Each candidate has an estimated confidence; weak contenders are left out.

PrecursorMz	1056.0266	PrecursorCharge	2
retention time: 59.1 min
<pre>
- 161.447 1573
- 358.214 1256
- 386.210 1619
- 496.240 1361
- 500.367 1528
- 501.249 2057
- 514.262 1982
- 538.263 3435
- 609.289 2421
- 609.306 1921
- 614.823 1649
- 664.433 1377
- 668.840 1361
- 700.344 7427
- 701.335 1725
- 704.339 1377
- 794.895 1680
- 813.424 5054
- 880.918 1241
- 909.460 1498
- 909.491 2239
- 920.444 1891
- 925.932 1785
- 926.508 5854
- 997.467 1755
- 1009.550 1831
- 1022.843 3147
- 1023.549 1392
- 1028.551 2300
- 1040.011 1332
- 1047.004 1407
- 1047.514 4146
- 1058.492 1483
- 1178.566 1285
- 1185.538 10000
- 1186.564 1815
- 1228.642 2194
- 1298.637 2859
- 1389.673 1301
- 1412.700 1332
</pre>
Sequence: (cam)-HSSGVQTSKESLNGLTSHGK
Posterior probability: 25%
Next best: H(cam)SSGVQTSKESLNGLTSHGK [5%]
These differ only in where the modification sits.
Precursor neutral mass: 2110.039 Da
Fragment matches, taking the likeliest candidate: 813.424 = y8, 926.508 = y9, 1047.514 = precursor-NH3^2, 1298.637 = b12

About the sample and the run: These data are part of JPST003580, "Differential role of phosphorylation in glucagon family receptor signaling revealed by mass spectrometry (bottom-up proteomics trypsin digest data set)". Organism of origin: Homo sapiens. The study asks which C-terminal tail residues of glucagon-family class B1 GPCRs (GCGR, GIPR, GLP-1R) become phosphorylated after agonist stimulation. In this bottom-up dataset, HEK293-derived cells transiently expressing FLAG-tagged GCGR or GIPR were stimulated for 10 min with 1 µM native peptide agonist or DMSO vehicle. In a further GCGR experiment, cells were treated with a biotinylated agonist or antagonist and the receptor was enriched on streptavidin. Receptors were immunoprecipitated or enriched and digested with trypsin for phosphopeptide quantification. Experimental condition: strain: FreeStyle 293-F; material: cells; treatment: biotinylated GCGR antagonist; dose: 1 µM; time: 10 min. The enzyme used for digestion was trypsin.